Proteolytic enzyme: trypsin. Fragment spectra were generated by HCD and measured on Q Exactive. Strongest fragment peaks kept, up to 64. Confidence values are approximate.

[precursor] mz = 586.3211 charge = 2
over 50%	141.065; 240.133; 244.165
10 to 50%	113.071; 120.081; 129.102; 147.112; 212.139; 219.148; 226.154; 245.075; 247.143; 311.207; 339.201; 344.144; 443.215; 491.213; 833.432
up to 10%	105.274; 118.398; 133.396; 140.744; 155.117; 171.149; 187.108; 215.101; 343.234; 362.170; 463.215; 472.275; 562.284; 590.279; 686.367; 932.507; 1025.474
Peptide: [+26.0157]-GGVVFVDEVPK
Est. probability: 0.90
Stretches of unproven order: G1-G2, V6-D7
Peak assignments: 147.11 -> y1 | 244.17 -> y2 | 343.23 -> y3 | 472.28 -> y4 | 686.37 -> y6 | 833.43 -> y7 | 932.51 -> y8 | 141.07 -> b2 | 240.13 -> b3 | 339.20 -> b4 | 129.10 -> y1-H2O | 226.15 -> y2-H2O | 113.07 -> a2 | 212.14 -> a3 | 311.21 -> a4 | 187.11 -> internal VD-CO | 215.10 -> internal VD | 219.15 -> internal VF-CO | 245.08 -> internal DE | 247.14 -> internal VF | 344.14 -> internal VDE | 362.17 -> internal FVD | 443.22 -> internal VDEV | 491.21 -> internal FVDE | 120.08 -> immonium F